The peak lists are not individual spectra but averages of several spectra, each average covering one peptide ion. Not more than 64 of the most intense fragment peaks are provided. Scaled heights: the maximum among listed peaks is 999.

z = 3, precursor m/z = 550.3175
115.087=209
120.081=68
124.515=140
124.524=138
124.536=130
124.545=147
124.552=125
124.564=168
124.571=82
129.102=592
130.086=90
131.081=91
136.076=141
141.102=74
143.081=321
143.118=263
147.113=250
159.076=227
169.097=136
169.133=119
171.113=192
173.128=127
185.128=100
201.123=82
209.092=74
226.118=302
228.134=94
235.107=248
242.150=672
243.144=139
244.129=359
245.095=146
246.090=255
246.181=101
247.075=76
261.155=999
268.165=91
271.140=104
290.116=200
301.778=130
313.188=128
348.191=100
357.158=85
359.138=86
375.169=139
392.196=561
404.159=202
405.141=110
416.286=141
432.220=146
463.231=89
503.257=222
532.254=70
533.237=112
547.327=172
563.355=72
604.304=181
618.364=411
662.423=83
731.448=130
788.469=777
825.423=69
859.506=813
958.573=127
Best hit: APVPVVVVGNLTAGGNGK
Assignment confidence: fairly confident, 90%
Elemental formula: C73H125N21O22
Theoretical neutral mass: 1647.9308 Da
Intensity explained: 15%
Protein match: Tetraacyldisaccharide 4'-kinase (lpxK, P27300)
Location: 44-61
Assignments:
ion	m/z
y1-H2O	129.102
y1-NH3	130.086
a2	141.102
y1	147.113
b2	169.097
b3	268.165
y5	432.220
y6	503.257
b6	563.355
y7	604.304
b7	662.423

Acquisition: Sample: Escherichia coli. Fragmentation | HCD.